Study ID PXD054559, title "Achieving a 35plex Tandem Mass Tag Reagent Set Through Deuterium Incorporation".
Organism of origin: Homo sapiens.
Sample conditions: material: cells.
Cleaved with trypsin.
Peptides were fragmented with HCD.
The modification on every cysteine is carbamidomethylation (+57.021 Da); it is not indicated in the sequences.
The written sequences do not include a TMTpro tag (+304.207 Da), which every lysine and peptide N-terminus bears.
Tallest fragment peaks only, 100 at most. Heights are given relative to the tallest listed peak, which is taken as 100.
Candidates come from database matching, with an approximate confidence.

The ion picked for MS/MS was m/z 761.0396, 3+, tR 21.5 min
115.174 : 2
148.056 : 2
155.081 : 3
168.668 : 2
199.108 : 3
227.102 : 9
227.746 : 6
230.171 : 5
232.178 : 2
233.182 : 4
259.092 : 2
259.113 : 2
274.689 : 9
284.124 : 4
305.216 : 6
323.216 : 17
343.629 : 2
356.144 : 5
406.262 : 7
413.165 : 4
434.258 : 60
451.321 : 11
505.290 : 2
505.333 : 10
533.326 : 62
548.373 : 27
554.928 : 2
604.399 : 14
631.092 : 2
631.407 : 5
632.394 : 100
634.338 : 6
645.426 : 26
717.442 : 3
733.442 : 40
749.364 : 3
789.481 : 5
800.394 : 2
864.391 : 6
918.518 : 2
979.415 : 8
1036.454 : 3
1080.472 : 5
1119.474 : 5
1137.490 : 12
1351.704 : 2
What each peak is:
| m/z | ion |
|---|---|
| 451.32 | y(1) +K |
| 548.37 | y(2) +P |
| 274.69 | y(2)++ |
| 645.43 | y(3) +P |
| 323.22 | y(3)++ |
| 789.48 | y(5) +GS |
| 918.52 | y(6) +E |
| 434.26 | b(1) +E |
| 505.29 | b(2) +A |
| 634.34 | b(3) +E |
| 749.36 | b(4) +D |
| 864.39 | b(5) +D |
| 979.42 | b(6) +D |
| 1080.47 | b(7) +T |
| 1137.49 | b(8) +G |
| 1119.47 | b(8)-H2O |
| 406.26 | a(1) |
| 155.08 | int. GP |
| 199.11 | int. PE-CO |
| 227.10 | int. PE |
| 259.09 | int. EE |
| 284.12 | int. GPE |
| 356.14 | int. PEE |
| 413.17 | int. GPEE |
| 305.22 | cleaved tag |
Putative peptide: EAEDDDTGPEEGSPPK, probability 0.99
Elemental formula: C83[13C]14H151N19[15N]4O39; Taxon: Homo sapiens; Order taken from the database: P9-E10, G12-S13